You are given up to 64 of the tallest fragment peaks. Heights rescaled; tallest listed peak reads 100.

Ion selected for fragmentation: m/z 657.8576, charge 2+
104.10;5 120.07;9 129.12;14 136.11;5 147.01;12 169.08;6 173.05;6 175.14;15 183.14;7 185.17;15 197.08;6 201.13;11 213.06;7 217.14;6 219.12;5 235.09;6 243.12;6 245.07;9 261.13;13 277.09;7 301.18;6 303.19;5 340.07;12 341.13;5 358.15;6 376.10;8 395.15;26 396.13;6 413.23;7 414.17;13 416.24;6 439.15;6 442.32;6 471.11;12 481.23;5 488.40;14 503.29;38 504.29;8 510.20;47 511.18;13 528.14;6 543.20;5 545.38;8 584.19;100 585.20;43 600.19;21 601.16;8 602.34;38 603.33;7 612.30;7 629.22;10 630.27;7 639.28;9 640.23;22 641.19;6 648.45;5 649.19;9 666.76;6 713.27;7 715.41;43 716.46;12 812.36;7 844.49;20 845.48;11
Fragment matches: 175.14 = y1 +R, 303.19 = y2 +K, 416.24 = y3 +I, 503.29 = y4 +S, 602.34 = y5 +V, 715.41 = y6 +L, 844.49 = y7 +E, 488.40 = y8(2+) +M, 340.07 = b3 +[Gln->pyro-Glu]-QLD, 471.11 = b4 +M, 600.19 = b5 +E, 713.27 = b6 +L, 812.36 = b7 +V, 197.08 = a2, 104.10 = imm. M, 504.29 = y4 M+1, 601.16 = b5 M+1, 603.33 = y5 M+1, 716.46 = y6 M+1, 845.48 = y7 M+1
Peptide call: [Gln->pyro-Glu]-QLDMELVSIKR, probability 99%
Modifications: cyclisation to pyroglutamate on the N-terminus | Formula: C57H99N15O18S | Theoretical neutral mass: 1313.7013 Da | Explained intensity: 35% | Bond coverage: 8 of 10 | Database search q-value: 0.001 | Taxon: Mus musculus | Neutral mass: 1313.701 Da | Residues whose order the peaks leave open: Q1-D3

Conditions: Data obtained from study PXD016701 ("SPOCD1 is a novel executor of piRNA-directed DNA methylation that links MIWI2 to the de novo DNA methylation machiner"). The sample comes from Mus musculus. Recorded for this sample: material: foetal testis; time: embryonic day 16.5; genotype: Spocd1 HA-tagged (Spocd1HA/+); treatment: benzonase; extract: anti-HA immunoprecipitation. Protease: trypsin. Note that the data were acquired on Orbitrap Fusion Lumos with HCD fragmentation. Expect fragment mass errors of up to 0.5 m/z.